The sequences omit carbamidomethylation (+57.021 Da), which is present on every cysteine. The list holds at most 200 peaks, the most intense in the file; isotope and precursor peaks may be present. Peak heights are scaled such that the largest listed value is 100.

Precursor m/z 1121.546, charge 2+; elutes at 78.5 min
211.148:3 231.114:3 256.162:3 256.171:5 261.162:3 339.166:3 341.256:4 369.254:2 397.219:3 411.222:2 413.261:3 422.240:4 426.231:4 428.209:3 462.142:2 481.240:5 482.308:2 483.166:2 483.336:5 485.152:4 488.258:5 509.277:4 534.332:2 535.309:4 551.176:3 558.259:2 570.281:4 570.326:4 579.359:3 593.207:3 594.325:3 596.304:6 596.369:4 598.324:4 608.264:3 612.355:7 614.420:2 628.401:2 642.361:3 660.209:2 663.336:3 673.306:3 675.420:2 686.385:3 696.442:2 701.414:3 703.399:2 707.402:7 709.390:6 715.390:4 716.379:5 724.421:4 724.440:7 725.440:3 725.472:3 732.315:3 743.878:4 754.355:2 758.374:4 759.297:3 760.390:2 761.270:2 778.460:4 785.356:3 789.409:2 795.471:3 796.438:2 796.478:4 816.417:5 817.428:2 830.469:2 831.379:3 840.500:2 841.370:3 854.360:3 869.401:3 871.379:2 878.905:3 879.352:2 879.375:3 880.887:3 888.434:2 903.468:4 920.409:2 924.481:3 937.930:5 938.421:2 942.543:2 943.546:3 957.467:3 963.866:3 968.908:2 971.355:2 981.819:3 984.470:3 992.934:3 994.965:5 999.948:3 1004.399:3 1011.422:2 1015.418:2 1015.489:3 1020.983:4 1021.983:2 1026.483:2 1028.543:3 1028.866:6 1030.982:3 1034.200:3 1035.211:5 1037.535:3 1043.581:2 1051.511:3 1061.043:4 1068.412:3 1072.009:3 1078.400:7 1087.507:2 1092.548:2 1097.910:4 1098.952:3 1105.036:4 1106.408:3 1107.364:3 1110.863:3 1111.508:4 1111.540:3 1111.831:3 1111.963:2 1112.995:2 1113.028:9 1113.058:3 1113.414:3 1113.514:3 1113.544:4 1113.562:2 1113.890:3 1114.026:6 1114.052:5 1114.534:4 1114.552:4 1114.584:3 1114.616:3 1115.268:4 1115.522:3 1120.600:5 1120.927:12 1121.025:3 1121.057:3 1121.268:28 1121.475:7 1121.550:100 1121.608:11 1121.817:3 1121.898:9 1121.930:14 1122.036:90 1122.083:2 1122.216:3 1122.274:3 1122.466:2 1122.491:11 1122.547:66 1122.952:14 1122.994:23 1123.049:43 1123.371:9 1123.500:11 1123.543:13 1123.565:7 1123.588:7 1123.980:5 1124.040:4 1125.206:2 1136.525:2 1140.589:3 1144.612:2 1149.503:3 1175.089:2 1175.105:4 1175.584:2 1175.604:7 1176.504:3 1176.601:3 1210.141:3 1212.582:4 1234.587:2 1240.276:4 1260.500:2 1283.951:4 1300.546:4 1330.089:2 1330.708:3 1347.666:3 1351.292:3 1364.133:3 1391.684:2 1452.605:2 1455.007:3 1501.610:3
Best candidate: LAAIINQAFDDSNCLSSQFK - fairly high
Chemical formula: C97H152N26O33S; Bond coverage: 12 of 19; Observed mass: 2241.077 Da
Fragment ions: {"256.162": "b(3)", "341.256": "a(4)", "369.254": "b(4)", "422.240": "y(3)", "509.277": "y(4)", "579.359": "b(6)-NH3", "596.304": "y(5)", "596.369": "b(6)", "696.442": "a(7)", "707.402": "b(7)-NH3", "709.390": "y(6)", "724.440": "b(7)", "725.440": "b(7) isotope", "778.460": "b(8)-NH3", "795.471": "b(8)", "869.401": "y(7)", "880.887": "y(15) 2+", "942.543": "b(9)", "1020.983": "y(18)-NH3 2+", "1113.028": "precursor-NH3 2+", "1121.550": "precursor 2+", "1300.546": "y(11)", "1501.610": "y(13)-NH3"}

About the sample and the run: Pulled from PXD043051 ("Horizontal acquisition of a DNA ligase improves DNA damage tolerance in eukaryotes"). The material is from Adineta vaga. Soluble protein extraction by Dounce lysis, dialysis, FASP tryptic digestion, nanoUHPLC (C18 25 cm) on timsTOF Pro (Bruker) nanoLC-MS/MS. Experimental condition: material: whole animal soluble protein extract. The peptides come from proteins digested with trypsin. MS used: timsTOF Pro.